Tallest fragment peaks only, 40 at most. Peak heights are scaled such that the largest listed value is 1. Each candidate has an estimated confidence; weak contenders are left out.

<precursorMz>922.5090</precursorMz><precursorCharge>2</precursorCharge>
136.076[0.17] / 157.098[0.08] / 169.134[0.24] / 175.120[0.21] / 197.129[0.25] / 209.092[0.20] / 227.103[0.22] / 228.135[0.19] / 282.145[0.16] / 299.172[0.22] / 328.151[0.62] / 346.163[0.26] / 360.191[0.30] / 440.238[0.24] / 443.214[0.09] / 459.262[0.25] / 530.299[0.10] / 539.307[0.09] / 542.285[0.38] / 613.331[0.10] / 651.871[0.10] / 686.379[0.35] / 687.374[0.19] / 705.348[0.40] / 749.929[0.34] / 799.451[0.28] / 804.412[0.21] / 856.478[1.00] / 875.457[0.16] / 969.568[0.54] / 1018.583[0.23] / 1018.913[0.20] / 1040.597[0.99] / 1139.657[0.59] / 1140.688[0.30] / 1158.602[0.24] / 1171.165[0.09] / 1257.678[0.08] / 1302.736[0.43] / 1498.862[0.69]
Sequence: [Acetyl]-TTTPVYVALGIFVQHR
Estimated confidence: very high
Calculated monoisotopic mass: 1842.9992 Da
Error: +2.3 ppm
Intensity explained: 82%
Protein match: 5'-AMP-activated protein kinase subunit gamma-1 (PRKAG1, P54619)
Residues: 209-224
Order not fixed by the main ion series: T1-T3, Q14-H15
Assigned peaks:
| m/z | ion |
|---|---|
| 856.478 | y7 |
| 1040.597 | y9 |
| 1498.862 | y13 |
| 328.151 | b3-H2O |
| 1139.657 | y10 |
| 969.568 | y8 |
| 1302.736 | y11 |
| 705.348 | b6 |
| 542.285 | b5 |
| 686.379 | y5 |
| 749.929 | y13 2+ |
| 360.191 | int. PVY |
| 799.451 | y6 |
| 346.163 | b3 |
| 459.262 | int. PVYV |
| 197.129 | int. PV |
| 440.238 | y3 |
| 169.134 | int. PV-CO |
| 227.103 | b2-H2O |
| 175.120 | y1 |
| 804.412 | b7 |
| 228.135 | int. VQ |
| 136.076 | Y immonium |
| 875.457 | b8 |
| 530.299 | int. PVYVA |
| 651.871 | y11 2+ |
| 443.214 | b4 |
| 539.307 | y4 |

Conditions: Species sampled: Homo sapiens. Proteolysis: trypsin. Fragmentation used: HCD.